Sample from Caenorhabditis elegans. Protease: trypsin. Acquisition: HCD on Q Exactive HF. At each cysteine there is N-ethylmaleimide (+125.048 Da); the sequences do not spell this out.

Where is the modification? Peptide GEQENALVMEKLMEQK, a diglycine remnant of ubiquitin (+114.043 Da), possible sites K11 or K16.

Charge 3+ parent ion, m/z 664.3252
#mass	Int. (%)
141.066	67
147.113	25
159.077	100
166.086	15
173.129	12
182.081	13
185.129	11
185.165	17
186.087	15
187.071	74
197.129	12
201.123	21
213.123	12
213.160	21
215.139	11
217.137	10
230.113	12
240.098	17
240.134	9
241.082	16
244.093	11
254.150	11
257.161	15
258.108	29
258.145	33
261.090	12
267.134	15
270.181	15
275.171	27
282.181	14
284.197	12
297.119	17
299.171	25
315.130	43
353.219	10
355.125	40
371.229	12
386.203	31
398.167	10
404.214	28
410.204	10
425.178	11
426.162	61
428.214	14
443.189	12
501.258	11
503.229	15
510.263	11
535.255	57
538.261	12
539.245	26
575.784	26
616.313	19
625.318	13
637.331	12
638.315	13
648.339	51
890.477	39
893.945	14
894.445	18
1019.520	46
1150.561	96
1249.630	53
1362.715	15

A modification at K11 accounts for y3 at 404.214, y4 at 535.255 and y5 at 648.339, whereas one at K16 does not. site: K11 | peptide: GEQENALVMEK(+114.04)LMEQK.

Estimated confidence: 0.99
Peaks accounted for: 147.113 = y1, 159.077 = a2, 185.129 = internal-AL, 185.165 = internal-LV-CO, 186.087 = internal-NA, 187.071 = b2, 213.160 = internal-LV, 230.113 = internal-EQ-CO, 240.098 = internal-EQ-H2O, 244.093 = internal-EN, 257.161 = y2-H2O, 258.108 = internal-EQ, 258.145 = y2-NH3, 261.090 = internal-ME, 275.171 = y2, 284.197 = internal-ALV, 297.119 = b3-H2O, 299.171 = internal-NAL, 315.130 = b3, 386.203 = y3-H2O, 404.214 = y3, 426.162 = b4-H2O, 428.214 = internal-ENAL, 443.189 = internal-QENA, 501.258 = y7-H2O^2, 503.229 = internal-MEK(+114.04), 510.263 = y7^2, 535.255 = y4, 575.784 = y8^2, 616.313 = y9-H2O^2, 625.318 = y9^2, 648.339 = y5, 890.477 = y6, 893.945 = y14-H2O^2, 894.445 = y14-NH3^2, 1019.520 = y7, 1150.561 = y8, 1249.630 = y9, 1362.715 = y10